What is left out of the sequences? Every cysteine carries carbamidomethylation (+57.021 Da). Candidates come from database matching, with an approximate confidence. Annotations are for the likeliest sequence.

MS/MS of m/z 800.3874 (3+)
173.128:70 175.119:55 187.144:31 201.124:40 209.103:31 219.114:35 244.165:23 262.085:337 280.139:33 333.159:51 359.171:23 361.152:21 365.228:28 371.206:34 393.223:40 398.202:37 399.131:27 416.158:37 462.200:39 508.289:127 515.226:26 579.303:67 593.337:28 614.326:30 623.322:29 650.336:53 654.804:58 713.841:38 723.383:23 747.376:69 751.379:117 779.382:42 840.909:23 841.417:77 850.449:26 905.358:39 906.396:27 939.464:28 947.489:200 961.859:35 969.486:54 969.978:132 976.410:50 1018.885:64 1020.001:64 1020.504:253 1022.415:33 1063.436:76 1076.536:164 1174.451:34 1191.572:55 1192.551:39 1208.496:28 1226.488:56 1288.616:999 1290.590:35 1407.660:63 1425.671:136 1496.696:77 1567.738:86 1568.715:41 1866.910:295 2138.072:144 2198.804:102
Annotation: {"173.128": "int(VT-CO)", "175.119": "y1", "201.124": "int(VT)", "209.103": "int(AH)", "262.085": "b3", "280.139": "int(AAH)", "333.159": "a4", "359.171": "int(TAW)", "361.152": "b4", "371.206": "int(AWL)", "393.223": "int(LAAH)", "398.202": "b5-CH4SO", "462.200": "b5", "508.289": "y4", "515.226": "b6-H2O", "623.322": "y5", "751.379": "y6", "840.909": "y15++", "850.449": "y7", "947.489": "y8", "969.486": "y17++", "1020.001": "y18++", "1076.536": "y9", "1191.572": "y10", "1288.616": "y11", "1407.660": "y12-H2O", "1425.671": "y12", "1496.696": "y13", "1567.738": "y14", "1866.910": "y16", "2138.072": "y19"}
Assignment: GGM[Oxidation]VTAWLAAHPDEPVQDFVSR (prob. 99%)
Molecular formula: C106H159N29O33S
Precursor error: +1.2 ppm
Intensity explained: 67%
Cleavages seen: 17 of 21
Protein: Uncharacterized protein (SMACR_00736, A0A8S9A4V8)
Position in protein: 104-125
Species: Sordaria macrospora
Neutral mass: 2398.140 Da
Order taken from the database: G1-M3, F19-S21

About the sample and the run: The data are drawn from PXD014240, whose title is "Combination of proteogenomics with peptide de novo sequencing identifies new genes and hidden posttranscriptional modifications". Biological source: Sordaria macrospora. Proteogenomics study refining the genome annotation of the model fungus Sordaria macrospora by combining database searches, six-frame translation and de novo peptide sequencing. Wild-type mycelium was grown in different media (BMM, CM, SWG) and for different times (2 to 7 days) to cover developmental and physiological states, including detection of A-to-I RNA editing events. Sample conditions: strain: R19027 (wild type); genotype: wild type; genome: PRJNA391581; material: mycelium; time: 7 days; medium: BMM liquid medium; method: trypsin digestion, pH 8. The proteins underwent trypsin digestion.